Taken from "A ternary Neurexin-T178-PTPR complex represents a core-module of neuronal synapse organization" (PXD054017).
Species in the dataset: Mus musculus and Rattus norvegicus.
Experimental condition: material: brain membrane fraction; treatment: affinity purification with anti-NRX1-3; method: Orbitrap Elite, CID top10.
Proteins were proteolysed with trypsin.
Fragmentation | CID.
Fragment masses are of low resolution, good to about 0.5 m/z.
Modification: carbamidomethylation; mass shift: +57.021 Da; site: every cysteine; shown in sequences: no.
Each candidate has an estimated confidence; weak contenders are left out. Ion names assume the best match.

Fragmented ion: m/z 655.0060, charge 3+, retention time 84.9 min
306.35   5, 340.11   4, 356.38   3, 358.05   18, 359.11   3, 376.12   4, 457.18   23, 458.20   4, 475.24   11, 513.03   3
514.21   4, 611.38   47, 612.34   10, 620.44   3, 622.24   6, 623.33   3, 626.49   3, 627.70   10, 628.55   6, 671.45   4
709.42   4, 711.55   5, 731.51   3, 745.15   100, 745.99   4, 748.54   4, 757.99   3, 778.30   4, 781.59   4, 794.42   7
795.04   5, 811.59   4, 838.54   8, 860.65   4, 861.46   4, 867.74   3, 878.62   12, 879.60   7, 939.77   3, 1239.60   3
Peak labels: y5 611.38, y5++ 306.35, y7 781.59, y8 838.54, y12++ 627.70, y13++ 671.45, y14++ 745.15, y15++ 794.42, b3 376.12, b4 475.24, b5 622.24, b6 709.42, b12 1239.60, b12++ 620.44, b3-H2O 358.05, b4-H2O 457.18, b3-H2O M+1 359.11, b4-H2O M+1 458.20, y5 M+1 612.34, b5 M+1 623.33
Possible peptides:
* (fo)-DMTVFSGLFVGGLPPELR (moderate, 80%)
* DMT(fo)VFSGLFVGGLPPELR (very weak, 10%)
The site of the modification is ambiguous.